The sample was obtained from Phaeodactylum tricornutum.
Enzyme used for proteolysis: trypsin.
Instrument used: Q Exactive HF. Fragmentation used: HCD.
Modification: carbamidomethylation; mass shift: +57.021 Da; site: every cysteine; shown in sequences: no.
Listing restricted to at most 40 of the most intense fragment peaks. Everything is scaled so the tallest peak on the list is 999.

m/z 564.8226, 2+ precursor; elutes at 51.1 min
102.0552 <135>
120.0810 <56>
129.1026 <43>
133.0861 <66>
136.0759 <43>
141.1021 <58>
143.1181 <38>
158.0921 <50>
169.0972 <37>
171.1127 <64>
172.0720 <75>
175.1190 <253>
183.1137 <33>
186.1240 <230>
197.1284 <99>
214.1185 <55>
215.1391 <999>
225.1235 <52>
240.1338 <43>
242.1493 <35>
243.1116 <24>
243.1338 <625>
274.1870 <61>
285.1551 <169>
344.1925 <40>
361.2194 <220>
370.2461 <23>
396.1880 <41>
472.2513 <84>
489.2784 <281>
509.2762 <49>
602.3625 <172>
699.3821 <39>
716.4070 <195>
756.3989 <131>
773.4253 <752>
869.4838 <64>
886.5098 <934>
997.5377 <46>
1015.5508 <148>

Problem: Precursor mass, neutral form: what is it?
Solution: First m/z − 1.00728, then × 2: 1127.631 Da.

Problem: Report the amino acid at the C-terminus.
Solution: Arginine, i.e. R.

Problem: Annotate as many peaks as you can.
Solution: imm(E) at 102.0552; int. LG-CO at 143.1181; y1-NH3 at 158.0921; int. LG at 171.1127; int. GN at 172.0720; y1 at 175.1190; a2 at 215.1391; b2-H2O at 225.1235; int. LQ at 242.1493; b2 at 243.1338; y2 at 274.1870; int. LGN at 285.1551; y3-NH3 at 344.1925; y3 at 361.2194; y4-NH3 at 472.2513; y4 at 489.2784; b5-H2O at 509.2762; y5 at 602.3625; y6-NH3 at 699.3821; y6 at 716.4070; y7-NH3 at 756.3989; y7 at 773.4253; y8-NH3 at 869.4838; y8 at 886.5098; y9-H2O at 997.5377; y9 at 1015.5508

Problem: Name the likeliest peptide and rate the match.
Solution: LELGNLQSVR
Confidence in the match: secure, 99%

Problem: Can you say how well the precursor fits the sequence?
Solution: Expected m/z 564.8222; deviation +0.7 ppm.

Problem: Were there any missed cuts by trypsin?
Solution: The peptide contains none.